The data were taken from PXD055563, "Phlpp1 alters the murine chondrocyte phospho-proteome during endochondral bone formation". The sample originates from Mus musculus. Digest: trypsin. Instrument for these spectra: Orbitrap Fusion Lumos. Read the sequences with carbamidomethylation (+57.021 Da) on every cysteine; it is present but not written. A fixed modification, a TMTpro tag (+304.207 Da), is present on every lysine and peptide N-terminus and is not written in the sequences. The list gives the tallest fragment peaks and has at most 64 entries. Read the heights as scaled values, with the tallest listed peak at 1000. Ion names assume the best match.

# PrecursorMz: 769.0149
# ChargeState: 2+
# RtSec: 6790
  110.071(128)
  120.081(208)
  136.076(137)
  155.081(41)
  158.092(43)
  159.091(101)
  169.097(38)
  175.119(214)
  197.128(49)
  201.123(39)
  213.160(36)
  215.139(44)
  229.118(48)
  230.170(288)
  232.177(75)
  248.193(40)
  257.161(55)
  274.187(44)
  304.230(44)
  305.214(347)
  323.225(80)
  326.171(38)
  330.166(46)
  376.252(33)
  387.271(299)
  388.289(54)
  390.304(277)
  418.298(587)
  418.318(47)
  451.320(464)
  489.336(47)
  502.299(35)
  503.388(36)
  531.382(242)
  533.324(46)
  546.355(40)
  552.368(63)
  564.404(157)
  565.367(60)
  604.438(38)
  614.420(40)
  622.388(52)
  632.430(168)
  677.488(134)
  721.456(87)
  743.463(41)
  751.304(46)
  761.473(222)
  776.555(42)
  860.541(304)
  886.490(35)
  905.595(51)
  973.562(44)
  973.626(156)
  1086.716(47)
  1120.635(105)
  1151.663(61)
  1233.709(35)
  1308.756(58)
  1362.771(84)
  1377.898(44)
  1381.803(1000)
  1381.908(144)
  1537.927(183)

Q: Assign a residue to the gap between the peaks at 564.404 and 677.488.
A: Observed difference: 113.084. Matching residue: leucine or isoleucine (L/I). Residue mass: 113.084.

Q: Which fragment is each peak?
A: y1+ = 451.320, y2+ = 564.404, y3+ = 677.488, y4+ = 776.555, y5+ = 905.595, b1+ = 418.298, b2+ = 531.382, b3+ = 632.430, b4+ = 761.473, b5+ = 860.541, b6+ = 973.626, b7+ = 1086.716, b3-H2O+ = 614.420, b4-H2O+ = 743.463, a1+ = 390.304, a2+ = 503.388, a3+ = 604.438, int TEV = 330.166, intact tag = 305.214

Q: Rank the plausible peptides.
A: LLTEVILK
Reliability: secure
Likely interfering peptide: IFGVTTLDIVR (2+), giving y1+ = 175.119, y2+ = 274.187, y3+ = 387.271, y4+ = 502.299, b2+ = 565.367, b3+ = 622.388, b4+ = 721.456, y9+ = 973.562, y10+ = 1120.635, b8+ = 1151.663